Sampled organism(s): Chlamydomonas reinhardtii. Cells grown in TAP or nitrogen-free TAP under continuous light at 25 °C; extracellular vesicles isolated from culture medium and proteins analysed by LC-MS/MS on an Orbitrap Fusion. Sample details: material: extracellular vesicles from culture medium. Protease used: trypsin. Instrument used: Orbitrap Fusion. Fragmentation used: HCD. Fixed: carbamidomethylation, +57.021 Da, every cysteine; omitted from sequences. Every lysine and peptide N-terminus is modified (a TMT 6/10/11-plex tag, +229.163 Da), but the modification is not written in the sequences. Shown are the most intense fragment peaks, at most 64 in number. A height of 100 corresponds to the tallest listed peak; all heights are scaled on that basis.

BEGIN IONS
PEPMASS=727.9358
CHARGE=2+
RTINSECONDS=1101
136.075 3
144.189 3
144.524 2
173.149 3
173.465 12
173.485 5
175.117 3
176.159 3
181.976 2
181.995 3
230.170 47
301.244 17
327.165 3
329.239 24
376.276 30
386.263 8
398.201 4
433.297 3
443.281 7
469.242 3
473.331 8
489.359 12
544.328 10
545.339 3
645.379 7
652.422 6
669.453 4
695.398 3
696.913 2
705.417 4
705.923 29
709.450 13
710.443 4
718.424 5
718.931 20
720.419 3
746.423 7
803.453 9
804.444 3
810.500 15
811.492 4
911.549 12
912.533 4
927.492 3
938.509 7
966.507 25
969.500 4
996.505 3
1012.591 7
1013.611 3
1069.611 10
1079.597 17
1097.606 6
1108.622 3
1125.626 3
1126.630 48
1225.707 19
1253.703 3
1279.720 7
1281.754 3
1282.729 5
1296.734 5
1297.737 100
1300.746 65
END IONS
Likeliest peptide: VGGTTTGYLK, probability 99%
Modifications: only the fixed ones
Intensity explained: 51%
Bond coverage: 9 of 9
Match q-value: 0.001
Protein: C2 NT-type domain-containing protein (CHLRE_09g392655v5, A0A2K3DEA8)
Residues: 130-139
Protein's organism: Chlamydomonas reinhardtii
Observed mass: 1453.857 Da
Fragment matches:
y1: 376.276
y2: 489.359
y3: 652.422
y4: 709.450
y5: 810.500
y6: 911.549
y7: 1012.591
y8: 1069.611
y9: 1126.630
b1: 329.239
b2: 386.263
b3: 443.281
b4: 544.328
b5: 645.379
b6: 746.423
b7: 803.453
b8: 966.507
b9: 1079.597
y9-18: 1108.622
a1: 301.244
a8: 938.509
p-18^2: 718.931
imm Y: 136.075
intact tag: 230.170